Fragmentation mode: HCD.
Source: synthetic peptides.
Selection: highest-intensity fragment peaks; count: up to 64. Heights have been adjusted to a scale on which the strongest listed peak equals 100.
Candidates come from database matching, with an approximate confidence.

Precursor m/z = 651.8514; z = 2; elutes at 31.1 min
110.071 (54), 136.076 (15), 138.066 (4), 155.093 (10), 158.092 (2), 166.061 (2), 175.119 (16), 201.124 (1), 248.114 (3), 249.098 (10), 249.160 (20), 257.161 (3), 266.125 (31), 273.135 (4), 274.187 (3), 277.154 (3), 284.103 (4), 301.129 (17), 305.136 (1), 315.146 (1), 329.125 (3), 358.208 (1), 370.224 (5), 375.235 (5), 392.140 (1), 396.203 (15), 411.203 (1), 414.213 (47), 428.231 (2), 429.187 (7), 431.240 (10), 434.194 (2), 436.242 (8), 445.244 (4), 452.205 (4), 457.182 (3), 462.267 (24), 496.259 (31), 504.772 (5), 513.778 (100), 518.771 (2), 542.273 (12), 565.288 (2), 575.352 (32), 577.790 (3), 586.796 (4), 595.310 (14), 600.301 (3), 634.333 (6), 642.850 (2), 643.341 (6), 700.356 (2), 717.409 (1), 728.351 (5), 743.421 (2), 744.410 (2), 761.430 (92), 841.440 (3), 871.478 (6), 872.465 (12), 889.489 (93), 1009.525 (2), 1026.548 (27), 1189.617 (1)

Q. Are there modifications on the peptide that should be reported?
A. No.

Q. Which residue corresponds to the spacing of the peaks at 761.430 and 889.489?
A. For a gap of 128.059, the match is glutamine (Q), with residue mass 128.059.

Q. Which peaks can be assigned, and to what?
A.
* 175.119 = y1 +R
* 274.187 = y2 +V
* 375.235 = y3 +T
* 462.267 = y4 +S
* 575.352 = y5 +L
* 761.430 = y6 +W
* 889.489 = y7 +Q
* 445.244 = y7 2+
* 1026.548 = y8 +H
* 513.778 = y8 2+
* 1189.617 = y9 +Y
* 595.310 = y9 2+
* 277.154 = b2 +LY
* 414.213 = b3 +H
* 542.273 = b4 +Q
* 728.351 = b5 +W
* 841.440 = b6 +L
* 158.092 = y1-NH3
* 257.161 = y2-NH3
* 358.208 = y3-NH3
* 743.421 = y6-H2O
* 744.410 = y6-NH3
* 871.478 = y7-H2O
* 872.465 = y7-NH3
* 436.242 = y7-H2O 2+
* 1009.525 = y8-NH3
* 504.772 = y8-H2O 2+
* 586.796 = y9-NH3 2+
* 396.203 = b3-H2O
* 249.160 = a2
* 700.356 = a5
* 642.850 = p-H2O 2+
* 643.341 = p-NH3 2+
* 201.124 = internal LS
* 266.125 = internal HQ
* 273.135 = internal YH-CO
* 301.129 = internal YH
* 315.146 = internal QW
* 428.231 = internal QWL
* 429.187 = internal YHQ
* 452.205 = internal HQW
* 565.288 = internal HQWL
* 110.071 = immonium H
* 136.076 = immonium Y

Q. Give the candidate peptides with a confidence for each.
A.
1. LYHQWLSTVR: very high, 99%